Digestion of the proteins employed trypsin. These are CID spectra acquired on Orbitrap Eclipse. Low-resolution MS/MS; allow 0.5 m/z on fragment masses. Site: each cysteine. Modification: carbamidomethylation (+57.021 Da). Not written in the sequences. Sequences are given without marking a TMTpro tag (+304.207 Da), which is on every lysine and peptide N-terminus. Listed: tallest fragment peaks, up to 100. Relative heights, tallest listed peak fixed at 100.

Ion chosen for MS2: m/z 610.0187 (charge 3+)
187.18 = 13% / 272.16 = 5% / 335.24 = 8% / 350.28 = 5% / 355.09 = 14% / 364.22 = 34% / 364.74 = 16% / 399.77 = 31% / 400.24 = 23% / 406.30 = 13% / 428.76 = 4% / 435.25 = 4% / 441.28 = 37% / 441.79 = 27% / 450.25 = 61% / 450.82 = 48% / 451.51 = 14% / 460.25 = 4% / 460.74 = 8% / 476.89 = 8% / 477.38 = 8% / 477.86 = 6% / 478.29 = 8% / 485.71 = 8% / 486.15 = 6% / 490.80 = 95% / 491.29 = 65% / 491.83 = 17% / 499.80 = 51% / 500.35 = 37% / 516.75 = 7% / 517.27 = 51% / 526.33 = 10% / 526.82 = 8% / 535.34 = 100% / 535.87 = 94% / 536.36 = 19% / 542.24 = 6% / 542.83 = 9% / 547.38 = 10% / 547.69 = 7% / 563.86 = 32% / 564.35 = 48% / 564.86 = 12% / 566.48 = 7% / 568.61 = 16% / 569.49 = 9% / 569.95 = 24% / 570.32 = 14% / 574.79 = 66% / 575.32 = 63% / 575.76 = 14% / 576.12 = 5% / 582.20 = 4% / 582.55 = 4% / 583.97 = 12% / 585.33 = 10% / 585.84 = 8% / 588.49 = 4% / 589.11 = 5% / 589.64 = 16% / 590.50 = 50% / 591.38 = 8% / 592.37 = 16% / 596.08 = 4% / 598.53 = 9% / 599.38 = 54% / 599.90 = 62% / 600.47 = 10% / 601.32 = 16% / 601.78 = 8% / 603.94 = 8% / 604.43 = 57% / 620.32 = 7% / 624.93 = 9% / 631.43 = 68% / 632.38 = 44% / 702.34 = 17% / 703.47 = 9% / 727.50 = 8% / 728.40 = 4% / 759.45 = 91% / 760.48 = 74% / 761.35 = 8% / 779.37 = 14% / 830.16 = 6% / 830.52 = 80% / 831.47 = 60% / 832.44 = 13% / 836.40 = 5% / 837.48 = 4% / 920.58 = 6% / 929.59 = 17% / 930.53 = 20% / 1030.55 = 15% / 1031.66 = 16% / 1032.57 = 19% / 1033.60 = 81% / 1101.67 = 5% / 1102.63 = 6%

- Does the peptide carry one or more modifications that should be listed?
  Modifications to report: none.

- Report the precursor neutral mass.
  A neutral mass of 1827.034 Da follows from (m/z − 1.00728) × 3.

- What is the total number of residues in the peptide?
  15 residues.

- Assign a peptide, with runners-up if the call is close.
  ATLHATVAGAPVYPR, 99%

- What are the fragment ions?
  {"y(2)": 272.16, "b(4)^2+": 364.22, "b(5)^2+": 399.77, "y(3)": 435.25, "b(6)^2+": 450.25, "y(13)^3+": 451.51, "b(2)": 477.38, "b(7)^2+": 499.80, "b(8)-H2O^2+": 526.33, "b(8)^2+": 535.34, "b(9)^2+": 563.86, "b(3)": 590.50, "b(3) isotope": 591.38, "b(10)^2+": 599.38, "parent-H2O^3+": 604.43, "y(5)": 631.43, "y(6)": 702.34, "y(6) isotope": 703.47, "b(4)": 727.50, "b(4) isotope": 728.40, "y(7)": 759.45, "b(13)^2+": 779.37, "y(8)": 830.52, "y(9)": 929.59, "y(10)": 1030.55, "y(11)": 1101.67}

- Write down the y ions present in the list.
  y2, y3, y5, y6, y7, y8, y9, y10, y11 and y13.

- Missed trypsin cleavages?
  Count: 0.